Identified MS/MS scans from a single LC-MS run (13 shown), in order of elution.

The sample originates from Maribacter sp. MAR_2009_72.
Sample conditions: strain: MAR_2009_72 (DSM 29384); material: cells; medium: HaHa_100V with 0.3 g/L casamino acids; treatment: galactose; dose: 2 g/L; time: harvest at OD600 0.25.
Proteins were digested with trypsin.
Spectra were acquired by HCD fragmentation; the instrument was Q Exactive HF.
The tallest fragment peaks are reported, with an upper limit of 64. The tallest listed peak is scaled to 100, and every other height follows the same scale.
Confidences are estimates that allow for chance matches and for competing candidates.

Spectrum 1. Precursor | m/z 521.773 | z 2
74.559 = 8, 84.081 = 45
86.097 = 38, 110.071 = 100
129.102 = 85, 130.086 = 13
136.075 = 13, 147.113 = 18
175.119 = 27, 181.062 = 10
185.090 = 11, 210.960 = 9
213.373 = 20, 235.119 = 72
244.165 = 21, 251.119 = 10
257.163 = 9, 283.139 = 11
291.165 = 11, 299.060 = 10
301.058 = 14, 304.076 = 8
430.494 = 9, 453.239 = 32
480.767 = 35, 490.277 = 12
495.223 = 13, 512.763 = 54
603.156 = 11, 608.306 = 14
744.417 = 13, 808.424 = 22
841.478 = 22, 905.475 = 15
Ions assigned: 147.113 (y1 +K), 291.165 (y3 +SG), 495.223 (y5 +GM(+15.99)), 608.306 (y6 +L), 808.424 (y8 +SI), 905.475 (y9 +P), 453.239 (y9(2+)), 235.119 (b2 +HP), 129.102 (y1-H2O), 130.086 (y1-NH3), 841.478 (y9-CH4SO), 512.763 (precursor-H2O(2+)), 185.090 (internal PS), 84.081 (K-NH3 immonium), 86.097 (L/I immonium), 110.071 (H immonium)
Best hit: HPSILGM(+15.99)SGK
Confidence: 0.99
Could also be: none close
Elemental formula: C44H75N13O14S
Bond coverage: 6 of 9
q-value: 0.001

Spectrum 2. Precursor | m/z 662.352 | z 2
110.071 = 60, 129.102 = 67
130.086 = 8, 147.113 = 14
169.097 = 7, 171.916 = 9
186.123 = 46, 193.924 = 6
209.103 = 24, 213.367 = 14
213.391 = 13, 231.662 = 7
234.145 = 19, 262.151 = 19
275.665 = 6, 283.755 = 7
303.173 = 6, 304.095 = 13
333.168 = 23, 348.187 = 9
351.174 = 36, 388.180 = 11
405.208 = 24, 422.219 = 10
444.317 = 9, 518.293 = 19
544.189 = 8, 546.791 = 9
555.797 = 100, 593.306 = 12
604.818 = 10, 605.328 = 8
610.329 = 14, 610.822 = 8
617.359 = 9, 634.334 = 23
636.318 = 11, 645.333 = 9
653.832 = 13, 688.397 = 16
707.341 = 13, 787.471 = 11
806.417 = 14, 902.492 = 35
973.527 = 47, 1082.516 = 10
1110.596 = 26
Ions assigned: 147.113 (y1 +K), 234.145 (y2 +S), 348.187 (y3 +N), 405.208 (y4 +G), 518.293 (y5 +L), 617.359 (y6 +V), 688.397 (y7 +A), 787.471 (y8 +V), 902.492 (y9 +D), 973.527 (y10 +A), 1110.596 (y11 +H), 555.797 (y11(2+)), 605.328 (y12(2+) +V), 351.174 (b3 +NVH), 422.219 (b4 +A), 636.318 (b6 +DV), 707.341 (b7 +A), 806.417 (b8 +V), 129.102 (y1-H2O), 130.086 (y1-NH3), 388.180 (y4-NH3), 546.791 (y11-H2O(2+)), 333.168 (b3-H2O), 186.123 (a2), 653.832 (precursor-NH3(2+)), 209.103 (internal HA), 110.071 (H immonium)
Best hit: NVHADVAVLGNSK
Confidence: 0.99
Could also be: none close
Elemental formula: C56H94N18O19
Bond coverage: 12 of 12
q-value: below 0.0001

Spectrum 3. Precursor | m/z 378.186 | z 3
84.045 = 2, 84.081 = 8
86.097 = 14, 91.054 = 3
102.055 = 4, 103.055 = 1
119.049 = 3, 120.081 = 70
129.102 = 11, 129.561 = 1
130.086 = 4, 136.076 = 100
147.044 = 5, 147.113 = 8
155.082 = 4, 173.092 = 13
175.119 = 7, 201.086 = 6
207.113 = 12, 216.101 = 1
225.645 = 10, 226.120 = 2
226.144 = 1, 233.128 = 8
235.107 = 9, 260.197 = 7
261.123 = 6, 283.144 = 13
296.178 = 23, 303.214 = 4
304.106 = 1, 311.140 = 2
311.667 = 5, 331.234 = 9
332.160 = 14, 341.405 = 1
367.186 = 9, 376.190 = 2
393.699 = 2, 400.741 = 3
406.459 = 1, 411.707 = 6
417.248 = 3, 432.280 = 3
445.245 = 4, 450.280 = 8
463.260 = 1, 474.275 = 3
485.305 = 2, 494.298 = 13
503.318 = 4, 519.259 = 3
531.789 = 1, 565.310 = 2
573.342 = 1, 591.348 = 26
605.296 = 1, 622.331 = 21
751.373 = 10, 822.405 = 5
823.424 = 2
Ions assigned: 175.119 (y1 +R), 303.214 (y2 +K), 450.280 (y3 +F), 225.645 (y3(2+)), 565.310 (y4 +D), 622.331 (y5 +G), 311.667 (y5(2+)), 751.373 (y6 +E), 376.190 (y6(2+)), 822.405 (y7 +A), 411.707 (y7(2+)), 311.140 (b2 +FY), 605.296 (y5-NH3), 367.186 (y6-H2O(2+)), 283.144 (a2), 173.092 (internal AE-CO), 201.086 (internal AE), 207.113 (internal YA-CO), 235.107 (internal YA), 84.045 (E-H2O immonium), 84.081 (K-NH3 immonium), 102.055 (E immonium), 120.081 (F immonium), 136.076 (Y immonium)
Best hit: FYAEGDFKR
Confidence: 0.99
Could also be: none close
Elemental formula: C53H73N13O15
Bond coverage: 7 of 8
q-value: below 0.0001

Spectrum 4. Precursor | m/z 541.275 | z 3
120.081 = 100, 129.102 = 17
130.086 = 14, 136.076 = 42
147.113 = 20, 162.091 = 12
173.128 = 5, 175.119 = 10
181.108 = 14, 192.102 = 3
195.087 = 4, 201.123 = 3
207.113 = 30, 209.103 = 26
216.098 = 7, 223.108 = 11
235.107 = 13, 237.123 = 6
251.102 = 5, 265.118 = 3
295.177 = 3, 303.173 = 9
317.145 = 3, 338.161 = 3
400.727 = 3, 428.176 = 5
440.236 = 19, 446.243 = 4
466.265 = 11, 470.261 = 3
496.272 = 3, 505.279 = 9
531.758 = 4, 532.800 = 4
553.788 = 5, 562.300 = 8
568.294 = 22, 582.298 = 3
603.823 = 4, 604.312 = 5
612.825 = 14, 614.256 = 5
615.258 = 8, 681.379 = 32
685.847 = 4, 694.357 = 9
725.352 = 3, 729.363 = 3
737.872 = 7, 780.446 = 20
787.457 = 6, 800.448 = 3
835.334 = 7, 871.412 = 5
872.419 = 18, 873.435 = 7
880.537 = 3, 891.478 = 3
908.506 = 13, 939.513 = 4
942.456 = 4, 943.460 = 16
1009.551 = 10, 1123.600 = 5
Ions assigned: 175.119 (y1 +R), 303.173 (y2 +Q), 440.236 (y3 +H), 568.294 (y4 +Q), 681.379 (y5 +L), 780.446 (y6 +V), 908.506 (y7 +Q), 1009.551 (y8 +T), 505.279 (y8(2+)), 1123.600 (y9 +N), 562.300 (y9(2+)), 612.825 (y10(2+) +T), 694.357 (y11(2+) +Y), 737.872 (y12(2+) +S), 235.107 (b2 +FS), 891.478 (y7-NH3), 446.243 (y7-NH3(2+)), 496.272 (y8-H2O(2+)), 553.788 (y9-NH3(2+)), 603.823 (y10-H2O(2+)), 604.312 (y10-NH3(2+)), 685.847 (y11-NH3(2+)), 729.363 (y12-NH3(2+)), 207.113 (a2), 216.098 (internal TN), 223.108 (internal SY-CO), 237.123 (internal YT-CO), 251.102 (internal SY), 265.118 (internal YT), 317.145 (internal TNT), 120.081 (F immonium), 136.076 (Y immonium)
Best hit: FSYTNTQVLQHQR
Confidence: 0.99
Could also be: none close
Elemental formula: C71H108N22O22
Bond coverage: 12 of 12
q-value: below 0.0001

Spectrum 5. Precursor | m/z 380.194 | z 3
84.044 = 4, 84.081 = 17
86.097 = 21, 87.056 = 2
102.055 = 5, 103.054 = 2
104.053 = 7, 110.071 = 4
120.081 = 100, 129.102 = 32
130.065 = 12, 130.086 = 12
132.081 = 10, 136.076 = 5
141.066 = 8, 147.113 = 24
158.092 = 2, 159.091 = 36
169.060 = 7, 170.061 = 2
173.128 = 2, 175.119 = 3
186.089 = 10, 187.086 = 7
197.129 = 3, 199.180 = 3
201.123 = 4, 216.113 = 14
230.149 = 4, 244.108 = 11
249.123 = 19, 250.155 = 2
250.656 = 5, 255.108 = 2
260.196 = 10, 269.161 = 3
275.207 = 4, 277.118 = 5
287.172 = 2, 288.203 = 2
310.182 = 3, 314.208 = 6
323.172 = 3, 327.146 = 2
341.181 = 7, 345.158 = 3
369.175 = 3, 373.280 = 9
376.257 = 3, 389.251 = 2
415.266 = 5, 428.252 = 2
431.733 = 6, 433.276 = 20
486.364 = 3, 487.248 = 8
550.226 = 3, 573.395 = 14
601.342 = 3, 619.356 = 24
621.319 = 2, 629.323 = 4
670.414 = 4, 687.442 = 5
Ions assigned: 147.113 (y1 +K), 275.207 (y2 +K), 376.257 (y3 +T), 433.276 (y4 +G), 619.356 (y5 +W), 310.182 (y5(2+)), 431.733 (y7(2+) +GW), 277.118 (b2 +FE), 129.102 (y1-H2O), 130.086 (y1-NH3), 415.266 (y4-H2O), 601.342 (y5-H2O), 487.248 (y8-H2O(2+)), 249.123 (a2), 216.113 (internal GW-CO), 230.149 (internal TK), 244.108 (internal GW), 269.161 (internal GTK-H2O), 287.172 (internal GTK), 327.146 (internal WGT-H2O), 345.158 (internal WGT), 84.044 (E-H2O immonium), 84.081 (K-NH3 immonium), 102.055 (E immonium), 120.081 (F immonium), 159.091 (W immonium)
Best hit: FEGWWGTKK
Confidence: 0.99
Could also be: none close
Elemental formula: C56H75N13O13
Bond coverage: 6 of 8
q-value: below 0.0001

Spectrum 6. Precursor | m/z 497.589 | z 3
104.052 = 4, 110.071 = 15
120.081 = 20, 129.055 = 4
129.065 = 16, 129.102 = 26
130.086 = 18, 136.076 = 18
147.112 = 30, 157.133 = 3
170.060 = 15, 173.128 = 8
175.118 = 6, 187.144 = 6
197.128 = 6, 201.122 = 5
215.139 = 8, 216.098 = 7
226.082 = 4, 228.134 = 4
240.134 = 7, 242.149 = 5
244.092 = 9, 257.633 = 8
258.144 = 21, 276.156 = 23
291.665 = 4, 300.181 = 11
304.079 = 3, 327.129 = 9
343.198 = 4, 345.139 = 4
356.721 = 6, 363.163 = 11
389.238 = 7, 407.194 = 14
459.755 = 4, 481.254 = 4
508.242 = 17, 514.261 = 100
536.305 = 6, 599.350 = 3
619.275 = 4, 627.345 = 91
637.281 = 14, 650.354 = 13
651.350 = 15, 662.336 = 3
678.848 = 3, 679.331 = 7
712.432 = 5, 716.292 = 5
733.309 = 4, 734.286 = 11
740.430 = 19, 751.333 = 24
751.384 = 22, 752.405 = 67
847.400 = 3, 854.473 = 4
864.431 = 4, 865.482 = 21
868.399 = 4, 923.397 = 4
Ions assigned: 147.112 (y1 +K), 276.156 (y2 +E), 407.194 (y3 +M), 508.242 (y4 +T), 637.281 (y5 +E), 751.333 (y6 +N), 514.261 (b4), 257.633 (b4(2+)), 627.345 (b5 +I), 740.430 (b6 +L), 854.473 (b7 +N), 129.102 (y1-H2O), 130.086 (y1-NH3), 258.144 (y2-H2O), 619.275 (y5-H2O), 733.309 (y6-H2O), 599.350 (a5), 712.432 (a6), 216.098 (internal NE-CO), 226.082 (internal NE-H2O), 228.134 (internal LN), 244.092 (internal NE), 327.129 (internal NET-H2O), 345.139 (internal NET), 104.052 (M immonium)
Best hit: LREDILNETMEK
Confidence: 0.99
Could also be: none close
Elemental formula: C62H107N17O23S
Bond coverage: 8 of 11
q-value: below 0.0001
Likely also present: GAITNFIEK, 2+, precursor 496.77. Ions: 129.065 (b2), 242.149 (b3), 343.198 (b4), 389.238 (y3), 536.305 (y4), 650.354 (y5)

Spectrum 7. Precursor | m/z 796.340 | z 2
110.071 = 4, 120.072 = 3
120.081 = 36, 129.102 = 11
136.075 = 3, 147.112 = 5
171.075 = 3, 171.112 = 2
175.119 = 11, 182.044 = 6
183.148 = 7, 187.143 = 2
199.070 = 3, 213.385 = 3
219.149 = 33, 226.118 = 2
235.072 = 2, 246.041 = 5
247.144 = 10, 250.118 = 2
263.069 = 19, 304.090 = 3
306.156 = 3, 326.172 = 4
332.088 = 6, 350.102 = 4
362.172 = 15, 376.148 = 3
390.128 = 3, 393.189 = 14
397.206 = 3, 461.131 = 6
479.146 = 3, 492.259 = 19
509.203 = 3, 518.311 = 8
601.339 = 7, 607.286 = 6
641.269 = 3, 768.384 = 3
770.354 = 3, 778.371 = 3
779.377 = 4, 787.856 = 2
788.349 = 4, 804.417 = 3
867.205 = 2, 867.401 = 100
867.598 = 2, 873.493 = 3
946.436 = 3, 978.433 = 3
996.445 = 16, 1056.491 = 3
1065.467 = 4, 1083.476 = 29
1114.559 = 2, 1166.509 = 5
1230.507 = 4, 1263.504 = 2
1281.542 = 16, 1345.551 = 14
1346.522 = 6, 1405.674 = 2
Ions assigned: 175.119 (y1 +R), 306.156 (y2 +M), 393.189 (y3 +S), 492.259 (y4 +V), 607.286 (y5 +D), 770.354 (y6 +Y), 867.401 (y7 +P), 996.445 (y8 +E), 1083.476 (y9 +S), 1230.507 (y10 +M(+15.99)), 1345.551 (y11 +D), 247.144 (b2 +FV), 362.172 (b3 +D), 509.203 (b4 +M(+15.99)), 978.433 (y8-H2O), 1065.467 (y9-H2O), 1166.509 (y10-CH4SO), 1281.542 (y11-CH4SO), 219.149 (a2), 263.069 (internal DM(+15.99)), 332.088 (internal DM(+15.99)S-H2O), 350.102 (internal DM(+15.99)S), 376.148 (internal PYD), 479.146 (internal DM(+15.99)SE), 120.081 (F immonium), 136.075 (Y immonium)
Best hit: FVDM(+15.99)SEPYDVSMR
Confidence: 0.99
Could also be: none close
Elemental formula: C68H102N16O24S2
Bond coverage: 11 of 12
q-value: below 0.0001

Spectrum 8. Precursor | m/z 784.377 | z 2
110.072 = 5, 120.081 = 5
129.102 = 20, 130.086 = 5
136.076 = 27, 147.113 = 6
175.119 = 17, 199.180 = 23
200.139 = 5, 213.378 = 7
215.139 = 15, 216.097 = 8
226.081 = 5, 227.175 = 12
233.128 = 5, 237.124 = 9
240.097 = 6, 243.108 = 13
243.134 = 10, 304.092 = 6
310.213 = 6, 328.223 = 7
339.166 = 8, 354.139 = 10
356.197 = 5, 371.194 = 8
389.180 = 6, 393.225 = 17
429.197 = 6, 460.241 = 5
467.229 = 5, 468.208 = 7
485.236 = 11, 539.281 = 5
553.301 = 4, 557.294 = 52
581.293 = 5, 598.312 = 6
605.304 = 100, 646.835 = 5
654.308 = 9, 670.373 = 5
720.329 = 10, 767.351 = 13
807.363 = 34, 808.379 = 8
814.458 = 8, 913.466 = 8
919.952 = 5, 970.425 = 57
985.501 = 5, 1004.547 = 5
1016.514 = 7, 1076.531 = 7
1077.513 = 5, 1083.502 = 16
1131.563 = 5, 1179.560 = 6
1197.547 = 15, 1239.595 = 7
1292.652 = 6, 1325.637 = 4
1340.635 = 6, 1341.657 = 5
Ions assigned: 175.119 (y1 +R), 393.225 (y3 +FA), 605.304 (y5 +PD), 720.329 (y6 +D), 807.363 (y7 +S), 970.425 (y8 +Y), 1083.502 (y9 +L), 1197.547 (y10 +N), 243.134 (b2 +IE), 371.194 (b3 +Q), 485.236 (b4 +N), 598.312 (b5 +L), 1179.560 (y10-H2O), 654.308 (y11-H2O(2+)), 467.229 (b4-H2O), 468.208 (b4-NH3), 581.293 (b5-NH3), 215.139 (a2), 243.108 (internal QN), 120.081 (F immonium), 136.076 (Y immonium)
Best hit: IEQNLYSDPDFAR
Confidence: 0.99
Could also be: none close
Elemental formula: C69H102N18O24
Bond coverage: 9 of 12
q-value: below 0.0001

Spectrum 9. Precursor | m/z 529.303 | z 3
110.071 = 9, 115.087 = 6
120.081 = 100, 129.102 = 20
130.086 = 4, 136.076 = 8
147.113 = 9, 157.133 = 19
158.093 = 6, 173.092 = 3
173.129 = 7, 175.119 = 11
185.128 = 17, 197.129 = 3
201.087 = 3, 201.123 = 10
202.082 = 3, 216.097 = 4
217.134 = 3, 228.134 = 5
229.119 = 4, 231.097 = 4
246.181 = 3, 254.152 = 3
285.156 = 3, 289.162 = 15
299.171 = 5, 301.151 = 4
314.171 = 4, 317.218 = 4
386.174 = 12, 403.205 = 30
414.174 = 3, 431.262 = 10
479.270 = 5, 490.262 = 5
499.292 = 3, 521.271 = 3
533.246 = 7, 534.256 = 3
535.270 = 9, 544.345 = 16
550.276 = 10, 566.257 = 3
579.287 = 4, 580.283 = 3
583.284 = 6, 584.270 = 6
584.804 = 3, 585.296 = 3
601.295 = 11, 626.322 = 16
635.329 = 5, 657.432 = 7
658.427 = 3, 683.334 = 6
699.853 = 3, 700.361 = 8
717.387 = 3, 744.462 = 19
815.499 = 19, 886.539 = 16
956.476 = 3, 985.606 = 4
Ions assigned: 147.113 (y1 +K), 246.181 (y2 +V), 317.218 (y3 +A), 431.262 (y4 +N), 544.345 (y5 +I), 657.432 (y6 +L), 744.462 (y7 +S), 815.499 (y8 +A), 886.539 (y9 +A), 985.606 (y10 +V), 185.128 (b2 +LA), 601.295 (b6), 700.361 (b7 +V), 129.102 (y1-H2O), 130.086 (y1-NH3), 254.152 (b3-H2O), 583.284 (b6-H2O), 584.270 (b6-NH3), 683.334 (b7-NH3), 157.133 (a2), 285.156 (internal NAV), 299.171 (internal QVA)
Best hit: LASNSQVAASLINAVK
Confidence: 0.99
Could also be: none close
Elemental formula: C68H120N20O23
Bond coverage: 11 of 15
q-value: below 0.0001

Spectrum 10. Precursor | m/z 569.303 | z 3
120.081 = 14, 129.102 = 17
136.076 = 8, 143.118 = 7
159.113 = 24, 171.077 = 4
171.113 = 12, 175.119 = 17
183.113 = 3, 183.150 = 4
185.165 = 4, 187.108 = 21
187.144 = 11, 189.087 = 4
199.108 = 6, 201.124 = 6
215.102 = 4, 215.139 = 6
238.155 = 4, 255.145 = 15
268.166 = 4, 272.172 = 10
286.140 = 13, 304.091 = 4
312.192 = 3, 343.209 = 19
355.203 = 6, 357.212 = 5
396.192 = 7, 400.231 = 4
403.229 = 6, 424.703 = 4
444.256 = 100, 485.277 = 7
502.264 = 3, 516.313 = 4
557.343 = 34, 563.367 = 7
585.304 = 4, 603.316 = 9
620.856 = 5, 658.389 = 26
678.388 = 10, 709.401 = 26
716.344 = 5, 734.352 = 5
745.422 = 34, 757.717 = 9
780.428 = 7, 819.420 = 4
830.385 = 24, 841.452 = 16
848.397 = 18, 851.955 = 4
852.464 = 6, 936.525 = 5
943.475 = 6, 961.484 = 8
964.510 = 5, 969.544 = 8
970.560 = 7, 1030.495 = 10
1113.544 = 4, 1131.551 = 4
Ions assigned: 175.119 (y1 +R), 272.172 (y2 +P), 343.209 (y3 +A), 444.256 (y4 +T), 557.343 (y5 +I), 658.389 (y6 +T), 745.422 (y7 +S), 199.108 (b2 +TP), 312.192 (b3 +I), 603.316 (b6 +GSF), 734.352 (b7 +M), 848.397 (b9 +GG), 961.484 (b10 +L), 255.145 (y2-NH3), 585.304 (b6-H2O), 716.344 (b7-H2O), 830.385 (b9-H2O), 943.475 (b10-H2O), 1030.495 (b11-H2O), 1131.551 (b12-H2O), 171.113 (a2), 171.077 (internal ST-H2O), 183.113 (internal LS-H2O), 187.144 (internal TI-CO), 189.087 (internal ST), 201.124 (internal LS), 215.139 (internal TI), 268.166 (internal PIG), 502.264 (internal PIGSF), 120.081 (F immonium)
Best hit: TPIGSFMGGLSTITAPR
Confidence: 0.99
Could also be: none close
Elemental formula: C75H124N20O23S
Bond coverage: 12 of 16
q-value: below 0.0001

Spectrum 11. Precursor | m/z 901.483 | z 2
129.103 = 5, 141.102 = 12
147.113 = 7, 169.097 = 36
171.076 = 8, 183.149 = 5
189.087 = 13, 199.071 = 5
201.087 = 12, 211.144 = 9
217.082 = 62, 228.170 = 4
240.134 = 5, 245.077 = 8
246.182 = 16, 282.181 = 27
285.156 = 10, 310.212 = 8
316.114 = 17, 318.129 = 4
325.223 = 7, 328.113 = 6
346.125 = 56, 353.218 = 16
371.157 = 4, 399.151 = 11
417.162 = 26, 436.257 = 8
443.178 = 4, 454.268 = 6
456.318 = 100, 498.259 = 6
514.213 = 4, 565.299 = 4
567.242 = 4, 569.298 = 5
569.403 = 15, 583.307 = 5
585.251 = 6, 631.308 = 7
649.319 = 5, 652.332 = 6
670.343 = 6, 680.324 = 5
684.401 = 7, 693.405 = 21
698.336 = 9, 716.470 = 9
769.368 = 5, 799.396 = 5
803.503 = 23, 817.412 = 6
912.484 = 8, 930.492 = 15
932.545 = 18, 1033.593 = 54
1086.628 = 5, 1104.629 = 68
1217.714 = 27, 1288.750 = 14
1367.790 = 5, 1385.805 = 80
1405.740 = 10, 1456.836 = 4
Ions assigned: 147.113 (y1 +K), 246.182 (y2 +V), 456.318 (y4 +PI), 569.403 (y5 +L), 716.470 (y6 +F), 803.503 (y7 +S), 932.545 (y8 +E), 1033.593 (y9 +T), 1104.629 (y10 +A), 1217.714 (y11 +L), 1288.750 (y12 +A), 1385.805 (y13 +P), 693.405 (y13(2+)), 1456.836 (y14 +A), 217.082 (b2 +TD), 346.125 (b3 +E), 417.162 (b4 +A), 514.213 (b5 +P), 585.251 (b6 +A), 698.336 (b7 +L), 769.368 (b8 +A), 129.103 (y1-H2O), 228.170 (y2-H2O), 1086.628 (y10-H2O), 1367.790 (y13-H2O), 684.401 (y13-H2O(2+)), 199.071 (b2-H2O), 328.113 (b3-H2O), 399.151 (b4-H2O), 567.242 (b6-H2O), 680.324 (b7-H2O), 189.087 (a2), 318.129 (a3), 670.343 (a7), 141.102 (internal AP-CO), 169.097 (internal AP), 183.149 (internal LP-CO), 201.087 (internal EA), 211.144 (internal LP), 240.134 (internal APA), 245.077 (internal DE), 282.181 (internal PAL), 310.212 (internal PIV), 316.114 (internal DEA), 353.218 (internal APAL), 454.268 (internal PALAT), 583.307 (internal PALATE)
Best hit: TDEAPALATESFLPIVK
Confidence: 0.99
Could also be: none close
Elemental formula: C82H132N18O27
Bond coverage: 14 of 16
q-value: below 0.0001

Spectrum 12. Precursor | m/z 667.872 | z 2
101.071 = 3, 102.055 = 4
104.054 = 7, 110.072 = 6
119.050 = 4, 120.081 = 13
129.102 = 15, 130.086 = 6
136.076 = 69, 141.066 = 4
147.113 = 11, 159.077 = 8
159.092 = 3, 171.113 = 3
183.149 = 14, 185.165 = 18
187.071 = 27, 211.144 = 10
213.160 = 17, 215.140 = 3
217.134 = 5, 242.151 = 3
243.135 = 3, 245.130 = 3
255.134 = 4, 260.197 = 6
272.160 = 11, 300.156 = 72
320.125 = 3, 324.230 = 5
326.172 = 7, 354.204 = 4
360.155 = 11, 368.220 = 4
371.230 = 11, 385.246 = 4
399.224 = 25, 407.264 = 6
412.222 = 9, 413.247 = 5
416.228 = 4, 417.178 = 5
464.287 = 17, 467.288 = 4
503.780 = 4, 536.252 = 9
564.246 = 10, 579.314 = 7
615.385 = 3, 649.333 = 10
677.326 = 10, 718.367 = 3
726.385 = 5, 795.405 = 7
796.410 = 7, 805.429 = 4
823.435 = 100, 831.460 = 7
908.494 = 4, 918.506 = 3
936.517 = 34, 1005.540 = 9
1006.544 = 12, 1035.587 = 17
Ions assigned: 147.113 (y1 +K), 260.197 (y2 +L), 407.264 (y3 +F), 464.287 (y4 +G), 579.314 (y5 +D), 726.385 (y6 +F), 823.435 (y7 +P), 412.222 (y7(2+)), 936.517 (y8 +L), 1035.587 (y9 +V), 187.071 (b2 +GE), 300.156 (b3 +I), 399.224 (b4 +V), 129.102 (y1-H2O), 130.086 (y1-NH3), 805.429 (y7-H2O), 918.506 (y8-H2O), 159.077 (a2), 272.160 (a3), 371.230 (a4), 183.149 (internal LP-CO), 185.165 (internal IV-CO), 211.144 (internal LP), 213.160 (internal IV), 215.140 (internal EI-CO), 217.134 (internal PF-CO), 243.135 (internal EI), 245.130 (internal PF), 320.125 (internal FDG), 360.155 (internal PFD), 417.178 (internal PFDG), 564.246 (internal PFDGF), 677.326 (internal PFDGFL), 102.055 (E immonium), 120.081 (F immonium)
Best hit: GEIVLPFDGFLK
Confidence: 0.99
Could also be: none close
Elemental formula: C65H99N13O17
Bond coverage: 10 of 11
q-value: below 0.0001
Likely also present: TDKPILYYPLDSWFIK, 3+, precursor 667.03. Ions: 795.405 (y6), 831.460 (b7), 908.494 (y7), 1005.540 (y8)

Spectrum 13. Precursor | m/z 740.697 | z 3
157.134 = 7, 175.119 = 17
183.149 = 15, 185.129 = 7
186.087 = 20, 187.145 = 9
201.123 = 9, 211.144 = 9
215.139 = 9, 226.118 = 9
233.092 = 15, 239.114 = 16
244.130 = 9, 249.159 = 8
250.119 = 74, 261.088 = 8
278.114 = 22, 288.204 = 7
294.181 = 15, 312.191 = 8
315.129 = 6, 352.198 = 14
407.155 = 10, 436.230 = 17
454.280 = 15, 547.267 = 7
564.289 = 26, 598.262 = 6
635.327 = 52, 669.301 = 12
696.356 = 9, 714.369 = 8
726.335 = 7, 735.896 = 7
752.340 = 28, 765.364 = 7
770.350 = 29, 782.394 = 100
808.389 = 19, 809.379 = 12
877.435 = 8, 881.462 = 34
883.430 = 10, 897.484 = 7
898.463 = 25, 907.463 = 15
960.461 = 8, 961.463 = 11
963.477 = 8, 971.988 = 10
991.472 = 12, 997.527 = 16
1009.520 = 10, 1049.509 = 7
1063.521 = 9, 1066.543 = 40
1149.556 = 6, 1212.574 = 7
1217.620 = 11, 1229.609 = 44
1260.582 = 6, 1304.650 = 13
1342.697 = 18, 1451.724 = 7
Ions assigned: 175.119 (y1 +R), 436.230 (y3 +FN), 564.289 (y4 +Q), 635.327 (y5 +A), 782.394 (y6 +F), 881.462 (y7 +V), 1009.520 (y8 +Q), 1066.543 (y9 +G), 1229.609 (y10 +Y), 1342.697 (y11 +L), 735.896 (y12(2+) +K), 907.463 (y15(2+) +DLD), 971.988 (y16(2+) +E), 278.114 (b2 +NY), 407.155 (b3 +E), 991.472 (b8), 547.267 (y4-NH3), 765.364 (y6-NH3), 1049.509 (y9-NH3), 1212.574 (y10-NH3), 898.463 (y15-H2O(2+)), 963.477 (y16-NH3(2+)), 261.088 (b2-NH3), 250.119 (a2), 186.087 (internal GQ), 244.130 (internal DK)
Best hit: NYEDLDKLYGQVFAQFNR
Confidence: 0.99
Could also be: none close
Elemental formula: C101H146N26O31
Bond coverage: 13 of 17
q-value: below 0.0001